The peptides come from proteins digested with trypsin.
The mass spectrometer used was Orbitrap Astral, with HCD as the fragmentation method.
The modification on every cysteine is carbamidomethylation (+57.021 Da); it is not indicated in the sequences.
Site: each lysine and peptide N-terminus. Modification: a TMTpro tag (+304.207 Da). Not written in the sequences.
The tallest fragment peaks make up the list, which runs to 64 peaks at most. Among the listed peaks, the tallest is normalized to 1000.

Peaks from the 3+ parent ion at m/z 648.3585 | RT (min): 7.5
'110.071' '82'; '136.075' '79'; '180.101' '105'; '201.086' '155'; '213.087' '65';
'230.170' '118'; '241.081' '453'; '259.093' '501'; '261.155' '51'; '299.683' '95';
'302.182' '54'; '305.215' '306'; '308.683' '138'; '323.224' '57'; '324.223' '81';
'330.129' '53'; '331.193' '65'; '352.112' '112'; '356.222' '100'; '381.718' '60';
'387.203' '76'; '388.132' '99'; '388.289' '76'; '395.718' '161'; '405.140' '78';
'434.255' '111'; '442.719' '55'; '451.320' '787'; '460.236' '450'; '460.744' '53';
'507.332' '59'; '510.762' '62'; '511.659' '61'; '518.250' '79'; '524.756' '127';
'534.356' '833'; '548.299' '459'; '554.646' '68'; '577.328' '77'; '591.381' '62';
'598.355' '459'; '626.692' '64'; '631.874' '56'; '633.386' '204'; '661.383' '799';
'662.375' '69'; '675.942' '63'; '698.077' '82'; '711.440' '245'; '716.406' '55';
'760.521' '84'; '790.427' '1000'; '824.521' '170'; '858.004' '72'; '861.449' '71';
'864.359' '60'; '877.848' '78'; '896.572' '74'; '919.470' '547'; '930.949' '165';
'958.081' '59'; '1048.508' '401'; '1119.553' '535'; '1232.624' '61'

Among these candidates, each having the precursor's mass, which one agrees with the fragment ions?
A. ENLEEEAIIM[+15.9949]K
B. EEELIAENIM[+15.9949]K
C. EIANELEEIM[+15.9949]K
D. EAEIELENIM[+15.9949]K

A; ENLEEEAIIM[+15.9949]K. The b and y ions that match come to 15 for A, 7 for B, 8 for C and 7 for D.

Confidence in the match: 0.99
Assigned peaks:
201.086: internal-EA
241.081: internal-EE-H2O
259.093: internal-EE
299.683: y(2)²⁺
305.215: tag ion
324.223: y(3)-CH4SO²⁺
330.129: internal-EEA
356.222: y(3)²⁺
388.132: internal-EEE
434.255: b(1)
451.320: y(1)
534.356: y(2)-CH4SO
548.299: b(2)
577.328: y(7)²⁺
598.355: y(2)
633.386: a(3)
661.383: b(3)
711.440: y(3)
760.521: y(4)-CH4SO
790.427: b(4)
824.521: y(4)
919.470: b(5)
1048.508: b(6)
1119.553: b(7)
1232.624: b(8)